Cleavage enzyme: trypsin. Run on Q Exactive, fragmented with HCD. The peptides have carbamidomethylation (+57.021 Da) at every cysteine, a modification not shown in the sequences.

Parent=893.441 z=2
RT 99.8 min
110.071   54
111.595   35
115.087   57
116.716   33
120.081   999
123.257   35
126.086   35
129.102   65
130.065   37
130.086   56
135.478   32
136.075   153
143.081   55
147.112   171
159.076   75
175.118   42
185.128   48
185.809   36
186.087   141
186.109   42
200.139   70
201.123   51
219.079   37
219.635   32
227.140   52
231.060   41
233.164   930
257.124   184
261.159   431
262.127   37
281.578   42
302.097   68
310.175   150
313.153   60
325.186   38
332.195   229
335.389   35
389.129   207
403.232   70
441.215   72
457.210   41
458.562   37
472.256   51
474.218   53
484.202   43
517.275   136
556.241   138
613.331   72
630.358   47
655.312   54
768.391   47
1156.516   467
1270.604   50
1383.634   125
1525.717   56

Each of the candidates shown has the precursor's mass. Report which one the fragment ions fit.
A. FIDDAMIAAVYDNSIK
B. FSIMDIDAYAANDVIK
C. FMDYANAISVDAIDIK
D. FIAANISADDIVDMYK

D, that is, FIAANISADDIVDMYK. Count of matched b and y ions: 3 for A, 1 for B, 1 for C and 14 for D.

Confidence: firm
Annotated peaks: internal AA-CO = 115.09 | Imm-F = 120.08 | y1-H2O = 129.10 | y1-NH3 = 130.09 | Imm-Y = 136.08 | internal AA = 143.08 | y1 = 147.11 | internal SA = 159.08 | internal IA = 185.13 | internal AN = 186.09 | internal IS = 201.12 | internal DD = 231.06 | a2 = 233.16 | internal AAN = 257.12 | b2 = 261.16 | internal ADD = 302.10 | y2 = 310.18 | b3 = 332.20 | internal SADD = 389.13 | b4 = 403.23 | y3 = 441.22 | b5 = 517.28 | y4 = 556.24 | b6-NH3 = 613.33 | b6 = 630.36 | y5 = 655.31 | y6 = 768.39 | y10 = 1156.52 | y12 = 1383.63 | y14 = 1525.72